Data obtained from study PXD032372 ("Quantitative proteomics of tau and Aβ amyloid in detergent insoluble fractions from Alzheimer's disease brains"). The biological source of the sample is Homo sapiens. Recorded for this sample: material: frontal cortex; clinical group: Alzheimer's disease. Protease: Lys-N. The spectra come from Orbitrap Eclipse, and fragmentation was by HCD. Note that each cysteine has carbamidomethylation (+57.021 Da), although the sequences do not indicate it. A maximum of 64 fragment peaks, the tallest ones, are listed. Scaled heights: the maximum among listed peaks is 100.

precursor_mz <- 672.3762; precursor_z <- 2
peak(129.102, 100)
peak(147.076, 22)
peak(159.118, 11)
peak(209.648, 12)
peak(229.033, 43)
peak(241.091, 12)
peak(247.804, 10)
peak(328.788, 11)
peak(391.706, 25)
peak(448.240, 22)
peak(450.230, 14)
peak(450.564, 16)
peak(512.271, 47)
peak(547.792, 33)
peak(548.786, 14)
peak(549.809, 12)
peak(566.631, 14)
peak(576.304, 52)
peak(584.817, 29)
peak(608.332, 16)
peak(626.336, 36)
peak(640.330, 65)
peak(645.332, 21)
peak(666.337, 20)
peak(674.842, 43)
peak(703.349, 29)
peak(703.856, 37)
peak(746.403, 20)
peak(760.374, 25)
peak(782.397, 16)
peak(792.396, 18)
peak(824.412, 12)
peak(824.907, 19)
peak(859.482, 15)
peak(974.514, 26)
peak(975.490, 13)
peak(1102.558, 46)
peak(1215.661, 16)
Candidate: KIQDLAIRCVQ (very strong, 99%)
PTMs: only the fixed ones
Chemical formula: C57H102N18O17S
Error: -0.9 ppm
Protein match: Unconventional myosin-XVIIIa (MYO18A, Q92614)
Residues the ladder does not order: A6-C9
What each peak is:
* 147.076 = y1
* 549.809 = b9++
* 608.332 = y10++
* 746.403 = y6
* 859.482 = y7
* 974.514 = y8
* 1102.558 = y9
* 1215.661 = y10